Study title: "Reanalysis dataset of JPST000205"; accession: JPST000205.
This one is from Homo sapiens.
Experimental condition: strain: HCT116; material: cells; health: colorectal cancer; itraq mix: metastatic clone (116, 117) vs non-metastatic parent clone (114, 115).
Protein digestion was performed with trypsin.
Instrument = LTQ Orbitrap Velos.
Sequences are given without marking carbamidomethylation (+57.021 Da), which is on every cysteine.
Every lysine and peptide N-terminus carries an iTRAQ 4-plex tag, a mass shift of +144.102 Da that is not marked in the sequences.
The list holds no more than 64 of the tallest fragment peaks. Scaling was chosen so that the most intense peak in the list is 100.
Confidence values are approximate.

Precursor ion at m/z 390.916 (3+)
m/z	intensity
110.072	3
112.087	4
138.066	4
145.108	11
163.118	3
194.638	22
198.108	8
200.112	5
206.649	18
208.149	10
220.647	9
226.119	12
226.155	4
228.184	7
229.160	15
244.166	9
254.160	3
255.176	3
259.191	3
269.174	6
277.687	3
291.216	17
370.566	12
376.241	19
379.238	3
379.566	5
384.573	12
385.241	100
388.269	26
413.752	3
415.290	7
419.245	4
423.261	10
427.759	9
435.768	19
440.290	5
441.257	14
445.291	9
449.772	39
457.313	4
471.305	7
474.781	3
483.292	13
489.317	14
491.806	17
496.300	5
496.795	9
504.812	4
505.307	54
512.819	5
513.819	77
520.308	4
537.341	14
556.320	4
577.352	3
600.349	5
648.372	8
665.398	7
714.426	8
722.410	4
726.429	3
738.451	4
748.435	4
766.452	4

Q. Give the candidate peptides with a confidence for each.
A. RRPQTPK (0.99)

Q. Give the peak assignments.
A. precursor-NH3^3 at 385.241 | y2 at 388.269 | y2^2 at 194.638 | y6^2 at 435.768 | y1 at 291.216 | b2^2 at 229.160 | y3 at 489.317 | b3-NH3 at 537.341 | intact tag at 145.108 | b2-NH3^2 at 220.647 | y5 at 714.426 | b4-NH3 at 665.398 | y3-H2O at 471.305 | b3-NH3^2 at 269.174 | b2-NH3 at 440.290 | y4-NH3 at 600.349 | b2 at 457.313 | imm. R-NH3 at 112.087 | b5-NH3 at 766.452 | b3^2 at 277.687

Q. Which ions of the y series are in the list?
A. y1, y2, y3, y5 and y6.

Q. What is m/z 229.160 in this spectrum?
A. The peak at m/z 229.160 belongs to b2^2, i.e. the first 2 residues (RR), charge 2+.

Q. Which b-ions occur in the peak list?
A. b2 and b3.

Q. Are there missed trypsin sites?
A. 1, after R1.